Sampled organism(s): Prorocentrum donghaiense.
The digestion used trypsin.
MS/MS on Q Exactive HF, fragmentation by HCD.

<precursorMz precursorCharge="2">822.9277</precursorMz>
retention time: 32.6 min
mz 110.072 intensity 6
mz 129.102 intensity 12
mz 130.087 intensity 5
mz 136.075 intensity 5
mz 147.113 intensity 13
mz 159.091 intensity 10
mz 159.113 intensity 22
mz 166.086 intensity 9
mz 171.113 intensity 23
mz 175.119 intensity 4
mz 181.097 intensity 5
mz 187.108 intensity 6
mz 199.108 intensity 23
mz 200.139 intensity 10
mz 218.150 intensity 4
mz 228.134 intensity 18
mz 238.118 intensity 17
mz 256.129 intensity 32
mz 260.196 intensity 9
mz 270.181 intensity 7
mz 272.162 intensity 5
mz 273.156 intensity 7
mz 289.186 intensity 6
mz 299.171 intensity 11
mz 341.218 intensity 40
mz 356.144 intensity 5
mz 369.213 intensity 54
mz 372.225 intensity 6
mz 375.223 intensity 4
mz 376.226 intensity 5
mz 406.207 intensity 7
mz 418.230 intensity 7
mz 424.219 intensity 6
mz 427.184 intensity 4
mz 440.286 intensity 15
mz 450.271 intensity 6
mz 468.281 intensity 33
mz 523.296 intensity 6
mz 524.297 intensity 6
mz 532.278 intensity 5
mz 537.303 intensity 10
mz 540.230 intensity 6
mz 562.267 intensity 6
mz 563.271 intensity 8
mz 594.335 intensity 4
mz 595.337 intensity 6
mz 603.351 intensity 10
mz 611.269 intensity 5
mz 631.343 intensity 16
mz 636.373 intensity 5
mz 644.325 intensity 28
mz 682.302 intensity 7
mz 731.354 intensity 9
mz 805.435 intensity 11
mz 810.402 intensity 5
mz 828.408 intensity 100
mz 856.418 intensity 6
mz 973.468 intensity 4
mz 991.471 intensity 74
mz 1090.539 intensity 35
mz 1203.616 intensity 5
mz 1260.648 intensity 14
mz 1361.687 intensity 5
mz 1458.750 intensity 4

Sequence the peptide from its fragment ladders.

Since the precursor at m/z 822.9277 has charge 2+, its neutral mass is 1643.841 Da.

y series, C-terminal residue first, counted from water plus a proton (19.018):
y1 147.113: +128.095 = K
y2 218.150: +71.037 = A
y3 289.186: +71.036 = A
y4 418.230: +129.044 = E
y6 644.325: +226.095 = possibly E + P (order not shown)
y7 731.354: +87.029 = S
y8 828.408: +97.054 = P
y9 991.471: +163.063 = Y
y10 1090.539: +99.068 = V
y11 1203.616: +113.077 = L/I
y12 1260.648: +57.032 = G
y13 1361.687: +101.039 = T
y14 1458.750: +97.063 = P
How far from the last y ion to MH+? 186.10 = possibly W, or S + V (order not shown)

These singly charged ions give only part of the sequence: <186.10>PTGLVYPS<226.095>EAAK. Leu and Ile weigh the same, so both are written L.

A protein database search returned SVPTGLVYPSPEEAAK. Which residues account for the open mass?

186.10: SV, 186.100 by calculation
226.095: PE, 226.095 by calculation
Calculated mass 1643.841 Da; observed 1643.841 Da.

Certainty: 99%
Assigned peaks:
y1+: 147.113
y2+: 218.150
y3+: 289.186
y4+: 418.230
y6+: 644.325
y7+: 731.354
y8+: 828.408
y9+: 991.471
y10+: 1090.539
y11+: 1203.616
y12+: 1260.648
y13+: 1361.687
y14+: 1458.750
b2+: 187.108
y1-H2O+: 129.102
y1-NH3+: 130.087
y2-H2O+: 200.139
y3-NH3+: 272.162
y8-H2O+: 810.402
y9-H2O+: 973.468
b5-H2O+: 424.219
b6-H2O+: 537.303
b7-H2O+: 636.373
a2+: 159.113
internal GL: 171.113
internal PT-H2O: 181.097
internal PT: 199.108
internal PTG-H2O: 238.118
internal PTG: 256.129
internal GLV: 270.181
internal PEE: 356.144
internal PTGL: 369.213
internal PEEA: 427.184
internal PTGLV: 468.281
internal PSPEE: 540.230
internal PSPEEA: 611.269
internal PTGLVY: 631.343
Y immonium: 136.075